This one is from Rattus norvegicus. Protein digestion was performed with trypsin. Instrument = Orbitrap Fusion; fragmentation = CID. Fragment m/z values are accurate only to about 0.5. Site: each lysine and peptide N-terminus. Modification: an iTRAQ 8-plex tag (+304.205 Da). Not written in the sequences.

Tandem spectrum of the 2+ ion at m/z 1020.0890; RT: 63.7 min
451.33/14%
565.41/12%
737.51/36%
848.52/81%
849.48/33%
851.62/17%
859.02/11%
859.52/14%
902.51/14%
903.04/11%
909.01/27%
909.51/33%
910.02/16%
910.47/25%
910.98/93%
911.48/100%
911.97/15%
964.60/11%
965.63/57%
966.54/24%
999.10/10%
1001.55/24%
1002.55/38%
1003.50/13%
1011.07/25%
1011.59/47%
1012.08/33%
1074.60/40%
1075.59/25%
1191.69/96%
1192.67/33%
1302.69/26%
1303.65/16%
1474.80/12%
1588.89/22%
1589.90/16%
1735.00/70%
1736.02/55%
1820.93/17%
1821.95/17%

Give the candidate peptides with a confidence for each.
KNNPEPWNK
How sure: 99%

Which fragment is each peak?
451.33 = y1 | 565.41 = y2 | 848.52 = y4 | 1074.60 = y6 | 1302.69 = y8 | 737.51 = b1 | 851.62 = b2 | 965.63 = b3 | 1191.69 = b5 | 1474.80 = b7 | 1588.89 = b8 | 1011.07 = parent-H2O++ | 849.48 = y4 13C | 966.54 = b3 13C | 1075.59 = y6 13C | 1192.67 = b5 13C | 1303.65 = y8 13C | 1589.90 = b8 13C

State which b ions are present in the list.
b1, b2, b3, b5, b7 and b8.

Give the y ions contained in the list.
y1, y2, y4, y6 and y8.

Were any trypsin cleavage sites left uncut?
Missed cleavage count: 1; located after K1.

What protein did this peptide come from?
Cytochrome c oxidase subunit NDUFA4 (Ndufa4, A6IDY9), residues 48 to 56; it is shared, with other genes numbering 1.